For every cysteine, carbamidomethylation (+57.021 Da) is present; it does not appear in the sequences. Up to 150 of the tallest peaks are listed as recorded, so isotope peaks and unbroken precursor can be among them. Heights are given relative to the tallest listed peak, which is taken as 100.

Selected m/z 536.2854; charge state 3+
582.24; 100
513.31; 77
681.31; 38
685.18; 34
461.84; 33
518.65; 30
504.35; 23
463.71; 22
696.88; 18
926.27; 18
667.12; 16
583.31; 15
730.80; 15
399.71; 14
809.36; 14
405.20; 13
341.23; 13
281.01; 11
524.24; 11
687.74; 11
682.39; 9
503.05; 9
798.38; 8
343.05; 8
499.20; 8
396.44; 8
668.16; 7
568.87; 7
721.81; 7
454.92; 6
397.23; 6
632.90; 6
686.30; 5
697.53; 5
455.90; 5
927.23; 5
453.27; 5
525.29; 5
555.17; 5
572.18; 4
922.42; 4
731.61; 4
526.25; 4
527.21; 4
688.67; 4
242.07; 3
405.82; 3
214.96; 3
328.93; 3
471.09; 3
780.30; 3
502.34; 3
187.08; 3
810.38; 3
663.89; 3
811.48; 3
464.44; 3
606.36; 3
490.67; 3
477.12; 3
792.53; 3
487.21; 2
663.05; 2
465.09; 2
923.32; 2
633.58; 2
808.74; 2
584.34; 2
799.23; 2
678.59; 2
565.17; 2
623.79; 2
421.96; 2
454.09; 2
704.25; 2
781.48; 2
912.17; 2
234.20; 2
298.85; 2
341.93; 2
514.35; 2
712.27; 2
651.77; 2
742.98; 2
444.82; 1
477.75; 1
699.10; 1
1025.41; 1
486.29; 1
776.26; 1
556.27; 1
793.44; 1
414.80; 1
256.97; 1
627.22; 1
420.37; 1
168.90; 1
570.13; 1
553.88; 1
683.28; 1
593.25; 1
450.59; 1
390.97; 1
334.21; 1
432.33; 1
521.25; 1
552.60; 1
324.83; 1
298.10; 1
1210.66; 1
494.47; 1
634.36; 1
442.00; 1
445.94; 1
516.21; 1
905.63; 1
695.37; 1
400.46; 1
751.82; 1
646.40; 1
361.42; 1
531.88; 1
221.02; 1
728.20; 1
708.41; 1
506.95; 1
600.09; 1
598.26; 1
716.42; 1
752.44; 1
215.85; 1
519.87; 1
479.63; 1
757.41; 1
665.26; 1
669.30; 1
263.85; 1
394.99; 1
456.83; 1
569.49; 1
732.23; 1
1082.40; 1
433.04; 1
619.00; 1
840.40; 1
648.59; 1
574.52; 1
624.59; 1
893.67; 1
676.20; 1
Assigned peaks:
187.08	a2
214.96	b2
341.23	y6^2
343.05	b3
399.71	b7^2
405.20	y7^2
461.84	y8^2
463.71	b8^2
471.09	b4
504.35	b9-18^2
513.31	b9^2
518.65	y9^2
555.17	b5-17
556.27	b5-17 13C
565.17	y5-17
568.87	y10^2
572.18	b5
582.24	y5
583.31	y5 13C
632.90	y11^2
681.31	y6
682.39	y6 13C
685.18	b6
686.30	b6 13C
687.74	b12^2 or y12-18^2
696.88	y12^2
721.81	b13-18^2
730.80	b13^2
798.38	b7
799.23	b7 13C
809.36	y7
810.38	y7 13C
922.42	y8
923.32	y8 13C
Candidates, best first:
1. DVQQTILQVGQYSK 0.99
Molecular formula: C70H115N19O24
Theoretical neutral mass: 1605.8362 Da
Share of listed intensity explained: 66%
Cleavages seen: 9 of 13
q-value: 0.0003
Protein: ATP-dependent RNA helicase DDX4 (Ddx4, Q61496)
Location: 487-500
Taxon: Mus musculus
Measured neutral mass: 1605.834 Da

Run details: Species sampled: Mus musculus. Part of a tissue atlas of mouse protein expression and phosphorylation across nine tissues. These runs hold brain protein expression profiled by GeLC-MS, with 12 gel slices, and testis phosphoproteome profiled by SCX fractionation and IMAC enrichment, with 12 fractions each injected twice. Sample details: run type: fraction series; material: testis; extract: phosphopeptides, SCX-IMAC enrichment; fraction: 6. The protease used was trypsin. These are CID spectra acquired on LTQ Orbitrap. Fragment tolerance: 0.5 m/z.